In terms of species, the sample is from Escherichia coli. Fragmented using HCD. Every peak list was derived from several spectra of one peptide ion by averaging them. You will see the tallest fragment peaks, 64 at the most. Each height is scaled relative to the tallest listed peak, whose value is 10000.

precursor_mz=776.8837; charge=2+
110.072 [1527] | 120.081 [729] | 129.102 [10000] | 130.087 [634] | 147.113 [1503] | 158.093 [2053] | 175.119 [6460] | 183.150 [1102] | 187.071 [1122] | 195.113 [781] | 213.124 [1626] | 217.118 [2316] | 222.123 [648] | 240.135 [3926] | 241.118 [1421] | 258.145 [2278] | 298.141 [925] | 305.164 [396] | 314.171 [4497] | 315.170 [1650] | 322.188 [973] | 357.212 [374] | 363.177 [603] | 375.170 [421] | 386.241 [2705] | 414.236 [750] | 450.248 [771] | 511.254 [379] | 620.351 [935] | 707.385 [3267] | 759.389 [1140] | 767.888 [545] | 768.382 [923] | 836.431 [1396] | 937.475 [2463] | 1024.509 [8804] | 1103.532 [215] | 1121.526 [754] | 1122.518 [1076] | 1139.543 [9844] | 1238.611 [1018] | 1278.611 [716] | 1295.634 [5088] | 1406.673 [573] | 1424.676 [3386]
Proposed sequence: KEGVN(+0.98)STESGLQFR
Probability correct: 0.99
Other contenders: nothing close
PTMs: deamidation on N5; Molecular formula: C65H105N19O25; Calculated monoisotopic mass: 1551.7529 Da; Share of listed intensity explained: 71%; Backbone bonds with an ion: 12 of 13; Protein: FKBP-type 22 kDa peptidyl-prolyl cis-trans isomerase (fklB, P0A9L3); Order not shown by the fragments: G10-L11
Identified fragments:
110.072 [1527] [n/a] | 120.081 [729] [immonium F] | 129.102 [10000] [n/a] | 130.087 [634] [n/a] | 147.113 [1503] [n/a] | 158.093 [2053] [y1-NH3] | 175.119 [6460] [y1] | 183.150 [1102] [n/a] | 187.071 [1122] [int EG] | 195.113 [781] [n/a] | 213.124 [1626] [n/a] | 217.118 [2316] [n/a] | 222.123 [648] [n/a] | 240.135 [3926] [b2-H2O] | 241.118 [1421] [b2-NH3] | 258.145 [2278] [b2] | 298.141 [925] [b3-NH3] | 305.164 [396] [y2-NH3] | 314.171 [4497] [n/a] | 315.170 [1650] [b3] | 322.188 [973] [y2] | 357.212 [374] [n/a] | 363.177 [603] [n/a] | 375.170 [421] [n/a] | 386.241 [2705] [a4] | 414.236 [750] [b4] | 450.248 [771] [y3] | 511.254 [379] [b5-H2O] | 620.351 [935] [y5] | 707.385 [3267] [y6] | 759.389 [1140] [n/a] | 767.888 [545] [prec-H2O++] | 768.382 [923] [prec-NH3++] | 836.431 [1396] [y7] | 937.475 [2463] [y8] | 1024.509 [8804] [y9] | 1103.532 [215] [b11] | 1121.526 [754] [y10-H2O] | 1122.518 [1076] [y10-NH3] | 1139.543 [9844] [y10] | 1238.611 [1018] [y11] | 1278.611 [716] [y12-NH3] | 1295.634 [5088] [y12] | 1406.673 [573] [y13-H2O] | 1424.676 [3386] [y13]